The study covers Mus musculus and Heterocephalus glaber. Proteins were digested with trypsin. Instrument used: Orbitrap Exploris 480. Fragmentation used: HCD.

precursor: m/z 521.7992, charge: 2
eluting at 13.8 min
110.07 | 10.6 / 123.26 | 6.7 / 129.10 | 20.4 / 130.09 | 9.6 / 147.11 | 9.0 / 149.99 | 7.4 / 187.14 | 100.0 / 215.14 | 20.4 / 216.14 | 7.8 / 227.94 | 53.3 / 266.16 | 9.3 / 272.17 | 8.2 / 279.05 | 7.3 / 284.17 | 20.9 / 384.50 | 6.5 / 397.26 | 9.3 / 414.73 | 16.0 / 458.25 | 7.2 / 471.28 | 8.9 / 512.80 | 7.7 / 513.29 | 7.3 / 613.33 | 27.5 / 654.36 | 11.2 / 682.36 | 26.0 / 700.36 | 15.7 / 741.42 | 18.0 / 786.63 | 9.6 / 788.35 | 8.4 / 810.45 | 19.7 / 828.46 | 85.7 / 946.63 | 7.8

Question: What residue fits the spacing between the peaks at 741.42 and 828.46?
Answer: The gap amounts to 87.04; the matching residue is serine (S) at residue mass 87.03.

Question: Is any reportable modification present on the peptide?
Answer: No modification to report.

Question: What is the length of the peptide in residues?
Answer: Residues: 9.

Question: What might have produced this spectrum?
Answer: TISKSELHK, firm, 99%

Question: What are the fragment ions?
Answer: {"147.11": "y1", "284.17": "y2", "397.26": "y3", "613.33": "y5", "741.42": "y6", "828.46": "y7", "414.73": "y7++", "471.28": "y8++", "215.14": "b2", "129.10": "y1-H2O", "130.09": "y1-NH3", "266.16": "y2-H2O", "810.45": "y7-H2O", "187.14": "a2", "513.29": "precursor-NH3++", "216.14": "internal-SK", "110.07": "immonium H"}

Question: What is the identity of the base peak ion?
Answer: m/z 187.14 is a2: the first 2 residues (TI), charge 1+, minus CO.